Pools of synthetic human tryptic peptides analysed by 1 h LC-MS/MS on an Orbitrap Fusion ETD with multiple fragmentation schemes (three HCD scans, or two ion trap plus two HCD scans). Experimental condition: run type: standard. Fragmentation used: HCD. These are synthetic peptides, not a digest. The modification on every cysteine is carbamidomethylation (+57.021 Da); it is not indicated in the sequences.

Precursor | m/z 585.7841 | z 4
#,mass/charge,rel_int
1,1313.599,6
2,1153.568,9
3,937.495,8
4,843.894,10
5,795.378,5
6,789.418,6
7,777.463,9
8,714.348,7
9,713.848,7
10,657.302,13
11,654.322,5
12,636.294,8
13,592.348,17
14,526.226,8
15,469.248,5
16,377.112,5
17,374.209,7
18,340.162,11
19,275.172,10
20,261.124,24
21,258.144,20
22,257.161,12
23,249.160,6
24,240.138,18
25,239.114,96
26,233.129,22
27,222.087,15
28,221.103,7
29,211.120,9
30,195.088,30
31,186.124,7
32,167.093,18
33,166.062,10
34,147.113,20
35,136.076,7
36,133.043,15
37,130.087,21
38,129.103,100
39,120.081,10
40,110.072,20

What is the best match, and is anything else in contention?
THTGEKPYICSECGKGFIQK (confident)

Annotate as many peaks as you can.
129.103 (y1-H2O) | 239.114 (b2) | 261.124 (int(PY)) | 233.129 (int(PY-CO)) | 130.087 (y1-NH3) | 258.144 (y2-NH3) | 147.113 (y1) | 110.072 (immonium H) | 592.348 (y5) | 133.043 (immonium C(cam)) | 657.302 (y11^2) | 257.161 (y2-H2O) | 340.162 (b3) | 120.081 (immonium F) | 275.172 (y2) | 211.120 (a2) | 777.463 (y7) | 1153.568 (y10) | 937.495 (y8) | 526.226 (b5) | 714.348 (y12^2+i) | 186.124 (int(GK)) | 374.209 (int(PYI)) | 713.848 (y12^2) | 136.076 (immonium Y) | 221.103 (b2-H2O) | 1313.599 (y11) | 469.248 (y8^2) | 795.378 (y13^2) | 654.322 (b6) | 377.112 (int(CSE))

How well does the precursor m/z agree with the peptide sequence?
The calculated m/z is 585.7832, so the error is +1.5 ppm.

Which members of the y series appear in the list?
y1, y2, y5, y7, y8, y10, y11, y12 and y13.